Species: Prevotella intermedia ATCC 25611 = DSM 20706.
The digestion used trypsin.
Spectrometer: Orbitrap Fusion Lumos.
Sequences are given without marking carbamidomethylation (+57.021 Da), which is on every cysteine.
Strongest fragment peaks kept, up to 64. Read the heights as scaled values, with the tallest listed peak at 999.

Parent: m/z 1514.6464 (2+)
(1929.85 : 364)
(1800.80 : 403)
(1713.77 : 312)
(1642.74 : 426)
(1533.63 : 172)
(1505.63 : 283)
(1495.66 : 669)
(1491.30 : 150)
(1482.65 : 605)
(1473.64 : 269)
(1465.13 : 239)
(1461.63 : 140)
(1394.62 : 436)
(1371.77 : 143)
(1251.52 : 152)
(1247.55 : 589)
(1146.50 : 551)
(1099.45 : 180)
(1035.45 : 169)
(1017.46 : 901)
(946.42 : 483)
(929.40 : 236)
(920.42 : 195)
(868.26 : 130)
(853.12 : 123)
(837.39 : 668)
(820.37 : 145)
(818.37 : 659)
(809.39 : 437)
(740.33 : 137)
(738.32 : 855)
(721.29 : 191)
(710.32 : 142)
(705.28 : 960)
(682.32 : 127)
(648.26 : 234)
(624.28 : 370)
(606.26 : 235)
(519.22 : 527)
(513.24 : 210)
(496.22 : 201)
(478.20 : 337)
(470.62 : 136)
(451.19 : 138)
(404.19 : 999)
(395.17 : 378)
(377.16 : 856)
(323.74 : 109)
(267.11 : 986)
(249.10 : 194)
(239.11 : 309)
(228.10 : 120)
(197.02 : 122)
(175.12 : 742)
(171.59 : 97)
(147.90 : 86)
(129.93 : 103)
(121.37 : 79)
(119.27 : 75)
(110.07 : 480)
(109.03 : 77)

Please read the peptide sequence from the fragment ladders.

The precursor sits at m/z 1514.6464 with charge 2+, so the neutral mass is 3027.278 Da.

y ions in order from the C-terminus, measured from water plus a proton (19.018):
y1 175.12: +156.10 = R
y3 404.19: +229.07 = possibly D + N
y4 519.22: +115.03 = D
y5 648.26: +129.04 = E
y6 705.28: +57.02 = G
y7 818.37: +113.09 = L/I
y8 946.42: +128.05 = Q
y9 1017.46: +71.04 = A
y10 1146.50: +129.04 = E
y11 1247.55: +101.05 = T
y12 1394.62: +147.07 = F
y13 1495.66: +101.04 = T
y14 1642.74: +147.08 = F
y15 1713.77: +71.03 = A
y16 1800.80: +87.03 = S
y17 1929.85: +129.05 = E
The whole peptide (MH+) lies 1098.44 above the last y ion, matching residues not identified by this step

The b series goes from the N-terminus, and its starting value is a proton (1.007):
b2 267.11: +266.10 = possibly E + H
b3 395.17: +128.06 = Q
b4 496.22: +101.05 = T
b5 624.28: +128.06 = Q
b6 738.32: +114.04 = N
b7 837.39: +99.07 = V
b9 1099.45: +262.06 = possibly D + M(+15.99)
b(n) 1533.63: +434.18 = residues not identified by this step

These singly charged ions give only part of the sequence: [gap 266.10]QTQNV[gap 262.06]ESAFTFTEAQLGED[gap 229.07]R. L is written for L/I.

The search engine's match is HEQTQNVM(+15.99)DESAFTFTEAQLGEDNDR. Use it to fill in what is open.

Gap 266.10 -> HE (266.102)
Gap 262.06 -> M(+15.99)D (262.062)
Gap 229.07 -> ND (229.070)
Its calculated mass is 3027.279 Da, and the precursor gives 3027.278.

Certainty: 90%
Runners-up: EHQTQNVM(+15.99)DESAFTFTEAQLGEDNDR (5%)
Matched peaks for the first candidate: 175.12 = y1, 404.19 = y3, 519.22 = y4, 648.26 = y5, 705.28 = y6, 818.37 = y7, 946.42 = y8, 1017.46 = y9, 1146.50 = y10, 1247.55 = y11, 1394.62 = y12, 1495.66 = y13, 1642.74 = y14, 1713.77 = y15, 1800.80 = y16, 1929.85 = y17, 267.11 = b2, 395.17 = b3, 496.22 = b4, 624.28 = b5, 738.32 = b6, 837.39 = b7, 1099.45 = b9, 1533.63 = b13, 929.40 = y8-NH3, 249.10 = b2-H2O, 377.16 = b3-H2O, 478.20 = b4-H2O, 606.26 = b5-H2O, 721.29 = b6-NH3, 820.37 = b7-NH3, 920.42 = b8-CH4SO, 1035.45 = b9-CH4SO, 1251.52 = b11-CH4SO, 239.11 = a2, 710.32 = a6, 809.39 = a7, 1505.63 = a13, 1482.65 = parent-CH4SO 2+, 110.07 = imm H